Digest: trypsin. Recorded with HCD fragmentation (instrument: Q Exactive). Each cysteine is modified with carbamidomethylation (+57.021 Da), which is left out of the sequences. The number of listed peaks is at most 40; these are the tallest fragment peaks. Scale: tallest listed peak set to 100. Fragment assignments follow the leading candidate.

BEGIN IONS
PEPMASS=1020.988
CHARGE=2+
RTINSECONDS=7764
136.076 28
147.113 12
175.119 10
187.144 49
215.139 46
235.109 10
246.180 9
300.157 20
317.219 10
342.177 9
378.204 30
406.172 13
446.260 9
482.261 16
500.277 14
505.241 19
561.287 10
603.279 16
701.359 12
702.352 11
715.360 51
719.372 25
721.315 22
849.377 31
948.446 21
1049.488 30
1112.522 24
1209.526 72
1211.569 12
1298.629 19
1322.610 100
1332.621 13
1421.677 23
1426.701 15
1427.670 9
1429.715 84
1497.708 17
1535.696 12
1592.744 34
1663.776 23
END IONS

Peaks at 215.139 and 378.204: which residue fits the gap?
For a gap of 163.065, the match is tyrosine (Y), with residue mass 163.063.

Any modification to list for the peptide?
No, none.

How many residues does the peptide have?
It contains 18 residues.

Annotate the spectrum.
y11 1322.610, y10 1209.526, a2 187.144, b2 215.139, y14 1592.744, y7 849.377, y9 1049.488, b3 378.204, immonium Y 136.076, b7 719.372, y12 1421.677, y15 1663.776, y6 721.315, y8 948.446, internal EAV 300.157, b6-NH3 603.279, internal YAGN 406.172, y1 147.113, b7-H2O 701.359, b7-NH3 702.352, internal YA 235.109, y3 317.219, y5 561.287, y2 246.180, internal AGNV 342.177, y4 446.260

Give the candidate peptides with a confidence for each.
TIYAGNVLCTVQCDEAVK
Estimated probability: 99%